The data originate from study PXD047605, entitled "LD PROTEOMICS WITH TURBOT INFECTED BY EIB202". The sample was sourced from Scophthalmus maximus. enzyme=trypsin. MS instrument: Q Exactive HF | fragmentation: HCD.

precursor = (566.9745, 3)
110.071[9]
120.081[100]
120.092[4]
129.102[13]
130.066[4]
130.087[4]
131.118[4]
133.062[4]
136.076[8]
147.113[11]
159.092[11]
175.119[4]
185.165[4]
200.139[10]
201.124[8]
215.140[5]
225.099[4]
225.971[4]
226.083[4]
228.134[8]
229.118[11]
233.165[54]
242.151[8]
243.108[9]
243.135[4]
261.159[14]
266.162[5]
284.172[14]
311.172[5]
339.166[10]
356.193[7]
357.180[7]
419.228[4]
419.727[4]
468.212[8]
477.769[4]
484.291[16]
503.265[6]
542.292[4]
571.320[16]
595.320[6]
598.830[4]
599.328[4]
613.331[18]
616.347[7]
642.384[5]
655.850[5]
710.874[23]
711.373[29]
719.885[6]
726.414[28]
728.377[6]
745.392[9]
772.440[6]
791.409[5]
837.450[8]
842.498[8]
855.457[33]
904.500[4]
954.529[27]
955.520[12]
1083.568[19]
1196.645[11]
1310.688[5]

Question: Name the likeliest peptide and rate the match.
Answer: FLQNLEVELESLHK
Confidence: secure, 99%

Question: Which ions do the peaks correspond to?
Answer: {"imm. F": 120.081, "a2": 233.165, "y7": 855.457, "y12-NH3++": 711.373, "y6": 726.414, "y8": 954.529, "y12-H2O++": 710.874, "y9": 1083.568, "y5": 613.331, "y4": 484.291, "y2": 284.172, "b2": 261.159, "y1-H2O": 129.102, "EV internal": 229.118, "y1": 147.113, "y10": 1196.645, "NLE-H2O internal": 339.166, "NL-CO internal": 200.139, "QN internal": 243.108, "b6": 745.392, "imm. H": 110.071, "SL internal": 201.124, "y7-H2O": 837.450, "NL internal": 228.134, "LQ internal": 242.151, "b5": 616.347, "NLE internal": 357.180, "LQN internal": 356.193, "y5-H2O": 595.320, "y12++": 719.885, "b4": 503.265, "y2-H2O": 266.162, "LE-CO internal": 215.140, "y11++": 655.850, "y11": 1310.688, "y8++": 477.769, "y1-NH3": 130.087, "b5-NH3": 599.328, "y7-H2O++ isotope": 419.727, "LE internal": 243.135, "y9++": 542.292, "y7-H2O++": 419.228, "y10++": 598.830}